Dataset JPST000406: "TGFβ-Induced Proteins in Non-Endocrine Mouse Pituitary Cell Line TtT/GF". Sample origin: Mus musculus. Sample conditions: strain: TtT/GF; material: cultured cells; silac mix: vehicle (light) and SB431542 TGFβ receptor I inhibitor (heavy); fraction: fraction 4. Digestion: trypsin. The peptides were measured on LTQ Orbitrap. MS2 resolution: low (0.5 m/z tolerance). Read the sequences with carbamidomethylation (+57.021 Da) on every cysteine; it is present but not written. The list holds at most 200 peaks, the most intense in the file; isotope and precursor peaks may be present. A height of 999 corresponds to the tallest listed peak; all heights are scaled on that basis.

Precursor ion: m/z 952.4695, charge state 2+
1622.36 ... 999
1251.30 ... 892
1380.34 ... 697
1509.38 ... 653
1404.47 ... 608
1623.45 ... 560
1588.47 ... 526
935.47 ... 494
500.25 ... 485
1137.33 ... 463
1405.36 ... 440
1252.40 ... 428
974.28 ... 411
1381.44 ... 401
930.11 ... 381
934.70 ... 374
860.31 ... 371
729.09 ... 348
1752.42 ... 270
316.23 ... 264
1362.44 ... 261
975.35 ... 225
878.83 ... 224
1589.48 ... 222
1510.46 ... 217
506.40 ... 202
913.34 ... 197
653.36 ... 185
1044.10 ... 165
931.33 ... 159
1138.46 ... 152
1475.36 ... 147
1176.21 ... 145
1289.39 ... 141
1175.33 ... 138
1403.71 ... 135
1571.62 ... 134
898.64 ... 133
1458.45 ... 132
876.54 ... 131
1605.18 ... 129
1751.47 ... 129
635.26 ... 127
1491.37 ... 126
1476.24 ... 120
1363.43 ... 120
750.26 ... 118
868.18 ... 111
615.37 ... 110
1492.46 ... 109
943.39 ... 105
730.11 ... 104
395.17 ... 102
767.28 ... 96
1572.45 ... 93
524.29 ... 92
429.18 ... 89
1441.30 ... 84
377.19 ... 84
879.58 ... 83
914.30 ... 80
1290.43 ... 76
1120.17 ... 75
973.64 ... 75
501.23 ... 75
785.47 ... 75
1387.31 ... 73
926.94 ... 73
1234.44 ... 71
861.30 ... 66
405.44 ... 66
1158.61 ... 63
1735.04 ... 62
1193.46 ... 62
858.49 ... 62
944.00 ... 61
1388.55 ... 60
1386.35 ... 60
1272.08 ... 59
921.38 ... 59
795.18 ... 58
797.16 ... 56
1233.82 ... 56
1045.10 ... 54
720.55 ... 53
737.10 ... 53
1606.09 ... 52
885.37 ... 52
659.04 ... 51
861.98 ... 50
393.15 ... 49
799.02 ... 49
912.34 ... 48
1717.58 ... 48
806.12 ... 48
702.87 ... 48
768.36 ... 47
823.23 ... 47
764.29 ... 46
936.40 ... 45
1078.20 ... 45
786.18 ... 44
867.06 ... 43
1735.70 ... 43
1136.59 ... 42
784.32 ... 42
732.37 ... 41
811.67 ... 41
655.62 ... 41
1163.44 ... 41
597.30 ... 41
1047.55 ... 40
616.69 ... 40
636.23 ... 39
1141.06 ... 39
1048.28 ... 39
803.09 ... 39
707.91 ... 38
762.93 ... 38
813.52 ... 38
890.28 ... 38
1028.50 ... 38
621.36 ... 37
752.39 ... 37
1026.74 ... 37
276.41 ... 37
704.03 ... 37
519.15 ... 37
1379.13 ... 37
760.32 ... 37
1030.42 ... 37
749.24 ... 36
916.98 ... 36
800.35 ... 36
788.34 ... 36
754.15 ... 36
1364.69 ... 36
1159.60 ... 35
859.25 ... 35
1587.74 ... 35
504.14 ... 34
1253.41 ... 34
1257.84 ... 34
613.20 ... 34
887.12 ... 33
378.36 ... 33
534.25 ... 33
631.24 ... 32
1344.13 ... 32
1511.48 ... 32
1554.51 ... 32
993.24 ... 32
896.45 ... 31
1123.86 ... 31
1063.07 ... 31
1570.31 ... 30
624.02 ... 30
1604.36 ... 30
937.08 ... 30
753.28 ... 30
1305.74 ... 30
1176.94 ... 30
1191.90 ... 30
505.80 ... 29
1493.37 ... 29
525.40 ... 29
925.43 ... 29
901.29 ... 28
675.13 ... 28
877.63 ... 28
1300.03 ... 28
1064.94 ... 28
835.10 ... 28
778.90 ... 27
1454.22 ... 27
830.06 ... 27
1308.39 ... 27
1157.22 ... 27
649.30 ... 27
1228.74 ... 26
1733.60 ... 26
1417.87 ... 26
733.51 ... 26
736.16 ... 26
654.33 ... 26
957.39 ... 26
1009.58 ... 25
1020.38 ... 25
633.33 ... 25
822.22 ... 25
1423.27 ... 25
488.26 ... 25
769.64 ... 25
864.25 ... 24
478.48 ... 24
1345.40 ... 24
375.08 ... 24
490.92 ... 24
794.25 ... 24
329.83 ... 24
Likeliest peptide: FK[Label:13C(6)]LEENYNMNDALYK[Label:13C(6)], probability 0.99
Modified residues: a heavy SILAC label on K2 and a heavy SILAC label on K15 | Chemical formula: C73[13C]12H126N20O27S | Calculated mass: 1902.9225 Da | Mass error: +1.0 ppm | Matched intensity: 60% | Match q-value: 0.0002
Peaks accounted for:
* 429.18 = y3 +LYK[Label:13C(6)]
* 500.25 = y4 +A
* 729.09 = y6 +ND
* 860.31 = y7 +M
* 974.28 = y8 +N
* 1137.33 = y9 +Y
* 1251.30 = y10 +N
* 1380.34 = y11 +E
* 1509.38 = y12 +E
* 1622.36 = y13 +L
* 878.83 = y14²⁺ +K[Label:13C(6)]
* 395.17 = b3 +FK[Label:13C(6)]L
* 524.29 = b4 +E
* 767.28 = b6 +EN
* 930.11 = b7 +Y
* 1044.10 = b8 +N
* 1175.33 = b9 +M
* 1289.39 = b10 +N
* 1404.47 = b11 +D
* 1475.36 = b12 +A
* 1588.47 = b13 +L
* 1751.47 = b14 +Y
* 1362.44 = y11-H2O
* 1491.37 = y12-H2O
* 377.19 = b3-H2O
* 635.26 = b5-H2O
* 749.24 = b6-H2O
* 750.26 = b6-NH3
* 1386.35 = b11-H2O
* 1387.31 = b11-NH3
* 1458.45 = b12-NH3
* 1733.60 = b14-H2O
* 943.39 = precursor-H2O²⁺
* 501.23 = y4 iso1
* 525.40 = b4 iso1
* 730.11 = y6 iso1
* 768.36 = b6 iso1
* 861.30 = y7 iso1
* 975.35 = y8 iso1
* 1045.10 = b8 iso1
* 1138.46 = y9 iso1
* 1252.40 = y10 iso1
* 1290.43 = b10 iso1
* 1363.43 = y11-H2O iso1
* 1381.44 = y11 iso1
* 1405.36 = b11 iso1
* 1476.24 = b12 iso1
* 1492.46 = y12-H2O iso1
* 1510.46 = y12 iso1
* 1589.48 = b13 iso1
* 1623.45 = y13 iso1